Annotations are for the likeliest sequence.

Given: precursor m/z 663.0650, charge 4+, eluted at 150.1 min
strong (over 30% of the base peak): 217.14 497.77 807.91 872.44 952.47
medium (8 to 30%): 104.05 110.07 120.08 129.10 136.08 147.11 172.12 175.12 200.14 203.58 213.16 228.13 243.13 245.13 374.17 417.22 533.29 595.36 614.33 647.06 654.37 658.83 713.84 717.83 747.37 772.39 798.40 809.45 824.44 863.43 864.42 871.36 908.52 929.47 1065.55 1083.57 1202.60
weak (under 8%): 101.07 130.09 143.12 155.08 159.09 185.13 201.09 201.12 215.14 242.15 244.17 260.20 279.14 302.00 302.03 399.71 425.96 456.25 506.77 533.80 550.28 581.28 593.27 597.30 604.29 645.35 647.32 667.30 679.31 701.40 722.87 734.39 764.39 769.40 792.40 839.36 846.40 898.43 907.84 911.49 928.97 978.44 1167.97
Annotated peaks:
147.11 → y1
260.20 → y2
863.43 → y7
978.44 → y8
717.83 → y12++
871.36 → y14++
213.16 → b2
595.36 → b5
809.45 → b7
908.52 → b8
658.83 → b11++
129.10 → y1-H2O
130.09 → y1-NH3
839.36 → y14-CH4SO++
647.06 → parent-CH4SO++++
104.05 → immonium M
110.07 → immonium H
120.08 → immonium F
Best match: LVRPEVDVM[Oxidation]C[Carbamidomethyl]TAFHDN[Ammonia-loss]EETFLK, 0.35
Neutral mass: 2648.231 Da

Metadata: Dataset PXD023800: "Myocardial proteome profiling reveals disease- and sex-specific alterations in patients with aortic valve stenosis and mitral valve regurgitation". Source organism: Homo sapiens. Experimental condition: run type: pooled QC; method: Q Exactive HF-X, label-free data-dependent acquisition, unfractionated. Protease: trypsin. Fragmentation was carried out by HCD.